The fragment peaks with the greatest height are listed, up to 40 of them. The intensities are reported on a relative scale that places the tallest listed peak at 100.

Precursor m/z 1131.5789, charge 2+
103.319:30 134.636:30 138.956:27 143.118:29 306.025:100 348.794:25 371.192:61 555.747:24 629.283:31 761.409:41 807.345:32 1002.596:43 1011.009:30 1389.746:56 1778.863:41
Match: AVAEIEEMC(+57.02)NILKTEGVTVR
Reliability: 90%
Explained intensity: 50% | Bonds covered: 6 of 19 | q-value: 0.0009 | Protein: Glycine amidinotransferase, mitochondrial (GATM, P50440) | Species: Homo sapiens | Measured neutral mass: 2261.143 Da
Matched peaks: 371.192: b4 | 1389.746: y12 | 1002.596: y9 | 1778.863: y15 | 761.409: y7 | 1011.009: y17^2+ | 143.118: a2

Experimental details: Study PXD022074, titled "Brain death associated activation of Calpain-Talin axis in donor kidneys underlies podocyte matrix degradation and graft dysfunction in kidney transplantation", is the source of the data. The sample comes from Homo sapiens. enzyme=trypsin. The experiment used Q Exactive HF as its mass spectrometer.